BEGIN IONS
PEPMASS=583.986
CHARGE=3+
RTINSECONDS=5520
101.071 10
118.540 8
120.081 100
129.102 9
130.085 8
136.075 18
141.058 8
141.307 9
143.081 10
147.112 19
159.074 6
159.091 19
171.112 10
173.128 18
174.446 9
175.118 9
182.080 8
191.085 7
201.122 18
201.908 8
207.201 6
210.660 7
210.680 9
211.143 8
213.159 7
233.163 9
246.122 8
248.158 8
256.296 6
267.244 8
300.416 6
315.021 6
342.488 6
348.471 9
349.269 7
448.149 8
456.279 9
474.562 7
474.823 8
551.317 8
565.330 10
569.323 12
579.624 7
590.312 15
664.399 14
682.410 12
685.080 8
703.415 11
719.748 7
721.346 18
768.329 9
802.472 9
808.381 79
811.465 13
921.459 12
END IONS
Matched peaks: 120.081 [imm(F)]; 129.102 [y1-H2O]; 130.085 [y1-NH3]; 147.112 [y1]; 159.074 [int(TG)]; 173.128 [int(TV-CO)]; 201.122 [int(TV)]; 211.143 [b2]; 248.158 [y2]; 448.149 [int(SMND)]; 565.330 [b6-H2O]; 569.323 [int(PLTGTV)]; 590.312 [y5]; 664.399 [b7-H2O]; 682.410 [b7]; 721.346 [y6]; 808.381 [y7]; 811.465 [b8-H2O]; 921.459 [y8]
Candidate peptides:
1. LPLTGTVFISMNDLTK	99%
Modified residues: none; Monoisotopic mass: 1748.9383 Da; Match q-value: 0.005; Precursor neutral mass: 1748.936 Da; Order taken from the database: L1-P2, L3-V7, N12-L14

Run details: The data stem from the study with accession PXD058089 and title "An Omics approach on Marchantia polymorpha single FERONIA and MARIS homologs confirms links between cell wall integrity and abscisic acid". Organism of origin: Marchantia polymorpha. Experimental condition: run type: fraction series; material: thallus with rhizoids; pooled conditions: Tak-1, Tak-2, Mpfer-1, Mpmri-1; extract: strong cation exchange fractionation; fraction: SCX fraction 7. Protease for the digest: trypsin. Precursors were fragmented using HCD; instrument: Q Exactive Plus.